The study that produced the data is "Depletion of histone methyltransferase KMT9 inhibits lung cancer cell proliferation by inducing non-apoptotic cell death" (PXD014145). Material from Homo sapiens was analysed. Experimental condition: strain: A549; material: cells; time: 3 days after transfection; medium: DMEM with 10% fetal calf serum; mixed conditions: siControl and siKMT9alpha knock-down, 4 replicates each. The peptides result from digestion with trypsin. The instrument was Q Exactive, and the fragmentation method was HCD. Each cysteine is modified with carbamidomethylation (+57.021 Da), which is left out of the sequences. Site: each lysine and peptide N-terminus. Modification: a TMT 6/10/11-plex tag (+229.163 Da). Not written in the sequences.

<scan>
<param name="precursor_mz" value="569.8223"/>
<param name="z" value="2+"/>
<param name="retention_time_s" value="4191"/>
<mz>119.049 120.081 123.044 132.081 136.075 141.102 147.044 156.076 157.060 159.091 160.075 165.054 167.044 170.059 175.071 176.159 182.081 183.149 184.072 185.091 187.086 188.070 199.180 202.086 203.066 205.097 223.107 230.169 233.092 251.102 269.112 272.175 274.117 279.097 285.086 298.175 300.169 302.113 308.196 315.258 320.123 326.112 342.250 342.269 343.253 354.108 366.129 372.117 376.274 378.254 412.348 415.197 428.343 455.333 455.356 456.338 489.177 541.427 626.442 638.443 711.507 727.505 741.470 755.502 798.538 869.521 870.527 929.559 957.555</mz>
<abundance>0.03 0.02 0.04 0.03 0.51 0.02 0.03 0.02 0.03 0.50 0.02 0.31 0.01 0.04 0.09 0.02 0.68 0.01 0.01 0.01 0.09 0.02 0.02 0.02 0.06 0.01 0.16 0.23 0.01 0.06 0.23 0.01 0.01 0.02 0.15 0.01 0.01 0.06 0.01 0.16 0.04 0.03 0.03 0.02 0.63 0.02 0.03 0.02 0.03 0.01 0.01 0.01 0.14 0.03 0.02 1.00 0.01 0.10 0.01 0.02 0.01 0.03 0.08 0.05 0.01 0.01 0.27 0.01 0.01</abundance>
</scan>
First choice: LIIWDSY (strong, 95%)
Modifications: only the fixed ones
Calculated mass: 1137.6273 Da
Precursor error: +2.4 ppm
Share of listed intensity explained: 75%
Bond coverage: 5 of 6
Peptide ends: one end was not made by the enzyme
Peak annotations: immonium Y at 136.075 | immonium W at 159.091 | internal DS-28 at 175.071 | y1 at 182.081 | internal DS at 203.066 | tag ion at 230.169 | y2-18 at 251.102 | y2 at 269.112 | internal IW-28 at 272.175 | internal WD-28 at 274.117 | internal IW at 300.169 | internal WD at 302.113 | a1 at 315.258 | b1 at 343.253 | y3-18 at 366.129 | internal IWD at 415.197 | a2 at 428.343 | b2 at 456.338 | a3 at 541.427 | a4 at 727.505 | b4 at 755.502 | b5 at 870.527 | a6 at 929.559 | b6 at 957.555